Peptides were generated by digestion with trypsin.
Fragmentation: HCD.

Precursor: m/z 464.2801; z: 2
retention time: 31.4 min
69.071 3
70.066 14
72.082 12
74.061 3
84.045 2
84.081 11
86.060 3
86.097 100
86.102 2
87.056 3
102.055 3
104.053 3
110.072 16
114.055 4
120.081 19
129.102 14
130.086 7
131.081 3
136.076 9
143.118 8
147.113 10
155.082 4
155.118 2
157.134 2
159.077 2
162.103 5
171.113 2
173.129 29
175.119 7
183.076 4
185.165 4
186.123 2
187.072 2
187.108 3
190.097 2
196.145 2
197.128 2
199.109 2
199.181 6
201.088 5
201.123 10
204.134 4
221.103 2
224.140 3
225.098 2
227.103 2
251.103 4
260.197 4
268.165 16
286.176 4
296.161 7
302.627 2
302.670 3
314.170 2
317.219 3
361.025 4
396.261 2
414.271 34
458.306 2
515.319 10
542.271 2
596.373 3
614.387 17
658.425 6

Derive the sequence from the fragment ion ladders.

For precursor m/z 464.2801 and charge 2+: neutral mass 926.546 Da.

y ladder, starting at 19.018 for water plus a proton, read from the C-terminus:
y1 147.113: +128.095 = K
y2 260.197: +113.084 = L/I
y3 317.219: +57.022 = G
y4 414.271: +97.052 = P
y5 515.319: +101.048 = T
y6 614.387: +99.068 = V
Final y -> MH+: 313.17 = an unassigned stretch

b ladder (N-terminus first), start = proton (1.007):
b1 114.055: +113.048 = A with the terminal +42.01
b2 201.088: +87.033 = S
b3 314.170: +113.082 = L/I

Peptide matched to the spectrum: [Acetyl]-ASIVTPGLK, computed mass 926.544 Da. The mass differences alone cannot distinguish L from I.

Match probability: 99%
Assignments:
* 70.066 = Imm-P
* 72.082 = Imm-V
* 74.061 = Imm-T
* 84.081 = Imm-K-NH3
* 86.060 = a1
* 86.097 = Imm-L/I
* 114.055 = b1
* 129.102 = y1-H2O
* 130.086 = y1-NH3
* 143.118 = int(GL-CO)
* 147.113 = y1
* 155.082 = int(PG)
* 171.113 = int(GL)
* 173.129 = int(SI-CO)
* 183.076 = b2-H2O
* 199.109 = int(TP)
* 201.088 = b2
* 201.123 = int(SI)
* 260.197 = y2
* 268.165 = int(PGL)
* 286.176 = a3
* 296.161 = b3-H2O
* 314.170 = b3
* 317.219 = y3
* 396.261 = y4-H2O
* 414.271 = y4
* 515.319 = y5
* 596.373 = y6-H2O
* 614.387 = y6